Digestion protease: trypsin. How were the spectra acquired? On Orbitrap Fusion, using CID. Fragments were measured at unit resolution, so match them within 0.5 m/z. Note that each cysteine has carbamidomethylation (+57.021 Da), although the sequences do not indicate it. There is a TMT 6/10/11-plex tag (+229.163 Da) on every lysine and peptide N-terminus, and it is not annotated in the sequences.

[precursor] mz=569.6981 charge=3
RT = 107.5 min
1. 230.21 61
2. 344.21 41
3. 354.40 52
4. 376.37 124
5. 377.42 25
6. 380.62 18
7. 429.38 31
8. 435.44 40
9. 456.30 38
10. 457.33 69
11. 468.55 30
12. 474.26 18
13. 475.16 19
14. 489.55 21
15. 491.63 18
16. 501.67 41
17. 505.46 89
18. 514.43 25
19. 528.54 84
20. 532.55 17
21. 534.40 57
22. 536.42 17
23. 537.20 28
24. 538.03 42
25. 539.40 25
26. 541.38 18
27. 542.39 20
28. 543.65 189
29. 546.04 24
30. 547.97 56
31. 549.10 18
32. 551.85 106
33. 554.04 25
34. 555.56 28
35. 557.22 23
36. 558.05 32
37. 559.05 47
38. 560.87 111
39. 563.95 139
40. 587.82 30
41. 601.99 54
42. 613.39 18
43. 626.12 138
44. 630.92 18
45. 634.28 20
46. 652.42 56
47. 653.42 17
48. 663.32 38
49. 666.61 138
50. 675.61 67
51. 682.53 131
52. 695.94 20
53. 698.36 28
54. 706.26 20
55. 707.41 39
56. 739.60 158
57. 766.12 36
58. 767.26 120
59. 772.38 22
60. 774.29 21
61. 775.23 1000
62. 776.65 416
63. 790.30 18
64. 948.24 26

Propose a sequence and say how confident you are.
NIIQKFEK 0.99

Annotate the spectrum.
| m/z | ion |
|---|---|
| 563.95 | parent-H2O^3 |
| 626.12 | y6^2 |
| 666.61 | b7^2 |
| 682.53 | y7^2 |
| 376.37 | y1 |
| 505.46 | y2 or y4^2 |
| 528.54 | b5^2 |
| 457.33 | b2 |
| 652.42 | y3 |
| 601.99 | b6^2 |
| 344.21 | b1 |
| 429.38 | a2 |
| 698.36 | b4 |
| 377.42 | y1 13C |
| 653.42 | y3 13C |

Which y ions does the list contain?
y1, y3, y6 and y7.

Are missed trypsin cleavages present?
The enzyme failed to cut after K5, giving a count of 1.

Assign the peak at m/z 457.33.
The peak at m/z 457.33 is b2: the first 2 residues (NI), charge 1+.